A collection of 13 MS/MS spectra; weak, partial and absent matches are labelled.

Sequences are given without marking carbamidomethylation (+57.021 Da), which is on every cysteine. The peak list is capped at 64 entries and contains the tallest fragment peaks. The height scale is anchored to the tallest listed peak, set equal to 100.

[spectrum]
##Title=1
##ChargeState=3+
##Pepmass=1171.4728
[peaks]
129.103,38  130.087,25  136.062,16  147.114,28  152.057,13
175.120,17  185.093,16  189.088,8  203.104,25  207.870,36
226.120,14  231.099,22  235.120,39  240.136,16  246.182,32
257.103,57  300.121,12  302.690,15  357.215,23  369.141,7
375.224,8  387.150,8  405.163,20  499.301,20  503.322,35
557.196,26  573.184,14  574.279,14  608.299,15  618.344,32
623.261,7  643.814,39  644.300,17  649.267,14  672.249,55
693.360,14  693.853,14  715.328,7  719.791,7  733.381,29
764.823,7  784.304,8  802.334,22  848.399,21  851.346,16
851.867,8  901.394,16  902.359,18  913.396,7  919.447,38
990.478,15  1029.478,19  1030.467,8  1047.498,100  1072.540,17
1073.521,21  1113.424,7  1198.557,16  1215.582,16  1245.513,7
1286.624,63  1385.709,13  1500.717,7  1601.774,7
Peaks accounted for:
y1-H2O	129.103
y1-NH3	130.087
y1	147.114
internal ST	189.088
a2	203.104
b2	231.099
internal PH	235.120
y2	246.182
y3-H2O	357.215
y3	375.224
internal STTD	405.163
y4	503.322
internal PHS[Phospho]GN	573.184
y12-H3PO4++	608.299
y5	618.344
y13-H3PO4++	643.814
b13-H3PO4++	672.249
y14-H3PO4++	693.360
y14-H3PO4++ iso1	693.853
y6	733.381
y7	848.399
b8	902.359
y8	919.447
y9	990.478
y10-H2O	1029.478
y10-NH3	1030.467
y10	1047.498
y22-H3PO4++	1073.521
y12-H3PO4	1215.582
y13-H3PO4	1286.624
y14-H3PO4	1385.709
y15-H3PO4	1500.717
y16-H3PO4	1601.774
Candidates:
#1 TEPHS[Phospho]GNVS[Phospho]EAGDLASTTDVAS[Phospho]VGAADDDKEVK	fairly high
Calculated monoisotopic mass: 3511.3954 Da | Measured neutral mass: 3511.397 Da

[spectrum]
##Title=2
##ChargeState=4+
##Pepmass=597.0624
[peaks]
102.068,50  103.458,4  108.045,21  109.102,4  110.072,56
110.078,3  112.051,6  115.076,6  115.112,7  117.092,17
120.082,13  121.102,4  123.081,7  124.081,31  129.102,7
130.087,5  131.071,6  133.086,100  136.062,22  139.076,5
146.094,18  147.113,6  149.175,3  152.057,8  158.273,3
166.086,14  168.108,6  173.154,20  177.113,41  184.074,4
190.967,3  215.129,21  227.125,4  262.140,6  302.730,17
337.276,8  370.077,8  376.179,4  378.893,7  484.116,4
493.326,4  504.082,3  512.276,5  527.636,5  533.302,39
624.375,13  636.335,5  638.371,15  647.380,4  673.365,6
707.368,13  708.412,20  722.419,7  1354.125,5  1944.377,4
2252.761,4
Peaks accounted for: no assignments
Candidates: no reliable match
Measured neutral mass: 2384.220 Da

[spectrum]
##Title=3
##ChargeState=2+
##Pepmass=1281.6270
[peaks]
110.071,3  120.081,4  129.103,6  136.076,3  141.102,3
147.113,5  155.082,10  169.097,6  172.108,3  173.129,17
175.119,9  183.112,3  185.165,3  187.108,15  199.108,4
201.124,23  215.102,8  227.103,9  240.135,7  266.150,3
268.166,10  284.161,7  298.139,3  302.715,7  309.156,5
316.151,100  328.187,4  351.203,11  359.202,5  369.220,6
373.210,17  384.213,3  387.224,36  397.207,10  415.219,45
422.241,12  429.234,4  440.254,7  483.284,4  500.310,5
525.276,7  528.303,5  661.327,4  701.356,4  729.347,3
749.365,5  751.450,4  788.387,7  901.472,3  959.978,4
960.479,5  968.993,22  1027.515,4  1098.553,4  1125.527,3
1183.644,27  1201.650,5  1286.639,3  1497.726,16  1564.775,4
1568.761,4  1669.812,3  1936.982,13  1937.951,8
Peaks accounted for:
y1-H2O	129.103
internal AP-CO	141.102
y1	147.113
internal PG	155.082
internal AP	169.097
a2	173.129
b2-H2O	183.112
internal DV-CO	187.108
internal PE-CO	199.108
b2	201.124
internal DV	215.102
internal PE	227.103
internal IPG	268.166
b3-H2O	298.139
b3	316.151
internal LDV	328.187
y3	373.210
a4	387.224
b4-H2O	397.207
b4	415.219
internal PGLTA	440.254
a5	500.310
b5	528.303
y6	701.356
y15-H3PO4++	749.365
y7	788.387
y8	901.472
y20-H3PO4++	968.993
y10-H3PO4	1027.515
y11-H3PO4	1098.553
y13-H3PO4	1286.639
y15-H3PO4	1497.726
y16-H3PO4	1568.761
y17-H3PO4	1669.812
y20-H3PO4	1936.982
Candidates:
#1 SLDVIPGLTAPNSTAGS[Phospho]ISGRDPEK	fairly high
Calculated monoisotopic mass: 2561.2374 Da | Measured neutral mass: 2561.239 Da

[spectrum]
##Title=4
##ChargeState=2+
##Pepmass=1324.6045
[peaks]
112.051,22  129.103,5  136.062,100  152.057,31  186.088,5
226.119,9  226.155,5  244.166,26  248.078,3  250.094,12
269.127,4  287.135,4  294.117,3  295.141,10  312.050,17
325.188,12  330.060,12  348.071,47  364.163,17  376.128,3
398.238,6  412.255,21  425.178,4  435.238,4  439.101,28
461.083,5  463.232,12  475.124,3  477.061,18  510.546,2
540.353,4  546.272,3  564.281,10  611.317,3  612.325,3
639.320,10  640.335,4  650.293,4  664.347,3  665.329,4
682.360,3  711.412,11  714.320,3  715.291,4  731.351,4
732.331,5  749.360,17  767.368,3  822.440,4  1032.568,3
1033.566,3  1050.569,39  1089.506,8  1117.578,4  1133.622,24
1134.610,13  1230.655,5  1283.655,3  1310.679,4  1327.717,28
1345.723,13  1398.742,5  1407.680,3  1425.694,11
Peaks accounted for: no assignments
Candidates: no peptide assigned
Measured neutral mass: 2647.194 Da

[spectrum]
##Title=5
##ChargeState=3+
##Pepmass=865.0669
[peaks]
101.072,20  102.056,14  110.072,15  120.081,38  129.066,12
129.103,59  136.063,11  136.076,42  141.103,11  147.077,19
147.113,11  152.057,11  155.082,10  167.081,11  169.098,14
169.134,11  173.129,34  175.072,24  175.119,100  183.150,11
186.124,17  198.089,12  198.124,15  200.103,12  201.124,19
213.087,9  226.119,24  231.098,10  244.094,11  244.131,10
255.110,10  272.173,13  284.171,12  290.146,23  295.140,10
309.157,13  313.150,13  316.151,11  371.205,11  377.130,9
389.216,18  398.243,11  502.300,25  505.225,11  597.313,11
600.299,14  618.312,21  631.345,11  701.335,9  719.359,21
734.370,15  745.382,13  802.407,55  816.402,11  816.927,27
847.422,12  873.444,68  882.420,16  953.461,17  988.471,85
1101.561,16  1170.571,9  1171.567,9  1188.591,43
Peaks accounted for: no assignments
Candidates: no reliable match
Measured neutral mass: 2592.179 Da

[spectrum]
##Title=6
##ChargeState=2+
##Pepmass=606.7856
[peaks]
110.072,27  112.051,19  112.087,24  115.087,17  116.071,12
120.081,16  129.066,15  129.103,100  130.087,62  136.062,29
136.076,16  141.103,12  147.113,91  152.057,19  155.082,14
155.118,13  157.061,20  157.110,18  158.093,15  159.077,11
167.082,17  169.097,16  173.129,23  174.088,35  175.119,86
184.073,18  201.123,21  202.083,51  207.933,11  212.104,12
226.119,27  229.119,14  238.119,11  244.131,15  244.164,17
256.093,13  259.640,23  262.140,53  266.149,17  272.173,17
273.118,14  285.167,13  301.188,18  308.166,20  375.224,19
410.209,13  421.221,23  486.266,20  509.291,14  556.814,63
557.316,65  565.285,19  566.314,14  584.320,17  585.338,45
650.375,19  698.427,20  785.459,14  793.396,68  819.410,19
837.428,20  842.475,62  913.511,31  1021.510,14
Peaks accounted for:
imm(R-NH3)	112.087
y1-H2O	157.110
y1-NH3	158.093
a2	174.088
y1	175.119
b2-H2O	184.073
b2	202.083
b3-NH3	256.093
b3	273.118
y4-H3PO4	486.266
y5-H3PO4	585.338
y6-H3PO4	698.427
y7-H3PO4	785.459
y8-H3PO4	842.475
y9-H3PO4	913.511
Candidates:
#1 NSAGSIVS[Phospho]IER	high
Calculated monoisotopic mass: 1211.5547 Da | Measured neutral mass: 1211.557 Da

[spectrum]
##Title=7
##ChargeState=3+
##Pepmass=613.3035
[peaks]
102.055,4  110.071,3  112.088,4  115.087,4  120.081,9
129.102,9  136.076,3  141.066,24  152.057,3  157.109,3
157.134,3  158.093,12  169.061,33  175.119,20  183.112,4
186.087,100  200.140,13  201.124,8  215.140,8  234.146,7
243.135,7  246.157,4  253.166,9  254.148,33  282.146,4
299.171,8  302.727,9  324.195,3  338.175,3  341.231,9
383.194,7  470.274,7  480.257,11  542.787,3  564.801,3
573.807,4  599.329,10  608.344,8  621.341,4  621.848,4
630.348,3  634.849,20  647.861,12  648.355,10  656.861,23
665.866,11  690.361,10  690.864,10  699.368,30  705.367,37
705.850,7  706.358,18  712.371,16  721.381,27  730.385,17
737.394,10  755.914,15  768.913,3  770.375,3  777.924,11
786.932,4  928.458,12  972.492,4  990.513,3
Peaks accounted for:
imm(E)	102.055
imm(R-NH3)	112.088
imm(F)	120.081
y1-H2O	157.109
a2	158.093
b2-NH3	169.061
y1	175.119
b2	186.087
internal IE-CO	215.140
internal IE	243.135
y2	246.157
b3-NH3	282.146
b3	299.171
internal ALR	341.231
internal EALR	470.274
y4	480.257
y10-H3PO4++	564.801
y11-H3PO4++	621.341
y11-H3PO4++ iso1	621.848
y12-H3PO4++	656.861
y6	705.367
y12++	705.850
y13-H3PO4++	721.381
y13++	770.375
y14-H3PO4++	777.924
y9-H3PO4	972.492
Candidates:
#1 ANIEALRPTS[Phospho]PQSFAR	fairly high
#2 ANIEALRPT[Phospho]SPQSFAR	very low
The site of the modification is ambiguous.
Calculated monoisotopic mass: 1836.8884 Da | Measured neutral mass: 1836.889 Da

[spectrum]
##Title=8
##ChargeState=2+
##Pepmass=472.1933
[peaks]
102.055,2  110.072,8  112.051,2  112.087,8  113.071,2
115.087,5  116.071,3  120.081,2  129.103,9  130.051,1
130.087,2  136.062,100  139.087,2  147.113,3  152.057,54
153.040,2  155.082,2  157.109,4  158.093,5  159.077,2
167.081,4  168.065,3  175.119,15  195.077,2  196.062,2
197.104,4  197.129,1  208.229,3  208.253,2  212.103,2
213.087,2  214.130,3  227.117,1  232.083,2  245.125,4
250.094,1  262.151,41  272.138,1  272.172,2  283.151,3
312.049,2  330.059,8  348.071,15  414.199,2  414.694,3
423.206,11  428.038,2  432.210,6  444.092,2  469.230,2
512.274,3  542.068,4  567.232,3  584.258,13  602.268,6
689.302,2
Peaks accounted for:
imm(R-NH3)	112.087
y1-H2O	157.109
y1-NH3	158.093
y1	175.119
b2-NH3	197.104
b2	214.130
y2-NH3	245.125
y2	262.151
b3-H3PO4	283.151
precursor-H3PO4++	423.206
b4-H3PO4	469.230
b5-H3PO4	584.258
y6-H3PO4	689.302
Candidates:
#1 RGS[Phospho]WDSR	high
Calculated monoisotopic mass: 942.3709 Da | Measured neutral mass: 942.372 Da

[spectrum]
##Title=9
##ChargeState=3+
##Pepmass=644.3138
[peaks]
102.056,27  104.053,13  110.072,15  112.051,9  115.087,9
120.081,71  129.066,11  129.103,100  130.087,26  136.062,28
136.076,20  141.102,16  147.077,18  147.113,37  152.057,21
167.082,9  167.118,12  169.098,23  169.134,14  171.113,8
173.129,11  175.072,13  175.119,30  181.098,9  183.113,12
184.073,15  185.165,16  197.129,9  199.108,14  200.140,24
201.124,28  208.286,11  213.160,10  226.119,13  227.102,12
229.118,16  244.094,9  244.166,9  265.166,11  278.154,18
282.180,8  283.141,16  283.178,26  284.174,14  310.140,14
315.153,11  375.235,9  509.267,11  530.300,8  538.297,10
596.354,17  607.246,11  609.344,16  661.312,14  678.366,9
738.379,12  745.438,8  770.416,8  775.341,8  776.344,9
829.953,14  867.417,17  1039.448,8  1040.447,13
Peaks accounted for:
imm(E)	102.056
imm(Y)	136.076
a2	147.077
b2	175.072
y1	175.119
b3-H2O	244.094
y3	375.235
y4	538.297
y6	738.379
b8-H3PO4	770.416
y7	867.417
Candidates:
#1 SSSIIRGS[Phospho]PVEEAYTVR	fairly high
#2 SSS[Phospho]IIRGSPVEEAYTVR	very low
The site of the modification is ambiguous.
Calculated monoisotopic mass: 1929.9197 Da | Measured neutral mass: 1929.920 Da

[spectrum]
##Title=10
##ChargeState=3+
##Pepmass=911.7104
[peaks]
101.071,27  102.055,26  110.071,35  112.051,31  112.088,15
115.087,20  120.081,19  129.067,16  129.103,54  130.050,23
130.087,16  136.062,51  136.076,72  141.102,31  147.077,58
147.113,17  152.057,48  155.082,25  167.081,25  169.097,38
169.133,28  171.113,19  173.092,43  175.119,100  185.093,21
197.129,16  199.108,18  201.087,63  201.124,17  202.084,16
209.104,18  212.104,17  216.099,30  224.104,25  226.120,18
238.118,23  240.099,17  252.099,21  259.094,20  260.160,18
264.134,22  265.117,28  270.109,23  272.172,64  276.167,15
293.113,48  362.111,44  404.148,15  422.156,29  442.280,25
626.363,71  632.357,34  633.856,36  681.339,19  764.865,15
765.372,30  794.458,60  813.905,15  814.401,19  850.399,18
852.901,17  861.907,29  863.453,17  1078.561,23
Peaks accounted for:
imm(Q)	101.071
imm(E)	102.055
imm(R-NH3)	112.088
imm(Y)	136.076
y1	175.119
a2	265.117
b2	293.113
internal PPS[Phospho]	362.111
b3-H2O	404.148
b3	422.156
y4	442.280
y6	626.363
y8	794.458
y16-H3PO4++	861.907
y11-H3PO4	1078.561
Candidates:
#1 YEEYEQAPPS[Phospho]PWSQS[Phospho]PAPSPAVR	fairly high
#2 YEEYEQAPPSPWS[Phospho]QS[Phospho]PAPSPAVR	very low
#3 YEEYEQAPPS[Phospho]PWS[Phospho]QSPAPSPAVR	very low
The site of the modification is ambiguous.
Calculated monoisotopic mass: 2732.1197 Da | Measured neutral mass: 2732.109 Da

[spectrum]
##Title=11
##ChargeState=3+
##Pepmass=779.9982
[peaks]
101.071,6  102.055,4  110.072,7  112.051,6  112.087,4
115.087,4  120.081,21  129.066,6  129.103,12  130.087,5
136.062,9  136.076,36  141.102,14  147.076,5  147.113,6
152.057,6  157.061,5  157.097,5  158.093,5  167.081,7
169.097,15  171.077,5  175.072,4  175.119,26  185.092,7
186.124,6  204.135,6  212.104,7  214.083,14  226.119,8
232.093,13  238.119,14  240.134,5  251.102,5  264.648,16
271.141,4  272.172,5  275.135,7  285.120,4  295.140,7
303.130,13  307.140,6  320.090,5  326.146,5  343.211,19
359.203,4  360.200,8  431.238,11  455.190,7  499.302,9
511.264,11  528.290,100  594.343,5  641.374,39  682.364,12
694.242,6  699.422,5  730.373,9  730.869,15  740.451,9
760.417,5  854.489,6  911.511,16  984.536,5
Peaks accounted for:
imm(Q)	101.071
imm(R-NH3)	112.087
internal GA	129.066
imm(Y)	136.076
internal PA-CO	141.102
a2	147.076
b2-H2O	157.061
y1-NH3	158.093
internal PA	169.097
b2	175.072
y1	175.119
internal PN	212.104
b3-H2O	214.083
internal PAG	226.119
b3	232.093
y5++	264.648
internal GNV	271.141
a4	275.135
b4-H2O	285.120
b4	303.130
internal GM[Oxidation]D	320.090
y3	360.200
y4	431.238
y5-NH3	511.264
y5	528.290
y6	641.374
internal PNYGM[Oxidation]D	694.242
y8	854.489
y9	911.511
Candidates:
#1 SSGAST[Phospho]PNYGM[Oxidation]DYGNVLPAGQR	medium
#2 SSGAS[Phospho]TPNYGM[Oxidation]DYGNVLPAGQR	very low
The site of the modification is ambiguous.
Measured neutral mass: 2336.973 Da

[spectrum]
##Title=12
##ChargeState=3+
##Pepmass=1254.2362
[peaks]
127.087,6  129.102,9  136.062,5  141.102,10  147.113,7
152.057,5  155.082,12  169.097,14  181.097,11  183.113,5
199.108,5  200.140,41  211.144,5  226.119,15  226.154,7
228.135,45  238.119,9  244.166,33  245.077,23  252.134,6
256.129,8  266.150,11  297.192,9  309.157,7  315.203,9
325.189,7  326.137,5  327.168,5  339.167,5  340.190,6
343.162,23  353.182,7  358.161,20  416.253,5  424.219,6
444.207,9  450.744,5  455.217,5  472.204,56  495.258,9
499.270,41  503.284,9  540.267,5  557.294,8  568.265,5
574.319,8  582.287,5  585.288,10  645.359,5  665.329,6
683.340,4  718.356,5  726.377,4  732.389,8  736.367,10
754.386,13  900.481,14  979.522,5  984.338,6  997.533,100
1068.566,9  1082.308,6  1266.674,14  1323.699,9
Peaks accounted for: no assignments
Candidates: not identified
Measured neutral mass: 3759.687 Da

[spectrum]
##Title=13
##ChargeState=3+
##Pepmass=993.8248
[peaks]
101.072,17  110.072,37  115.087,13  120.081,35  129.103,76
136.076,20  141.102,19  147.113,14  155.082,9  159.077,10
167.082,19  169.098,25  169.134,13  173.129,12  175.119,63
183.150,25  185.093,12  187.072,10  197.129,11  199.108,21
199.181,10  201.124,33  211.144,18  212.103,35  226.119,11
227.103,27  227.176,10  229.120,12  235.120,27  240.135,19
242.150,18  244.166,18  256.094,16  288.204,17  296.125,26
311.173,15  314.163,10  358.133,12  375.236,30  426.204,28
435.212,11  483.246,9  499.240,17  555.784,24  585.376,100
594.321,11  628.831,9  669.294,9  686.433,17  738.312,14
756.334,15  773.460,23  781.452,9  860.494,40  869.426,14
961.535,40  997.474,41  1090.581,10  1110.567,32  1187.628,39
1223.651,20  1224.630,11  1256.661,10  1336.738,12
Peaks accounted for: no assignments
Candidates: no reliable match
Measured neutral mass: 2978.453 Da

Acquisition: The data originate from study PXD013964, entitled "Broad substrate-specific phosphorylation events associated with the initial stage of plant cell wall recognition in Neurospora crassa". The sample analysed here came from Neurospora crassa. Note that the instrument was Q Exactive.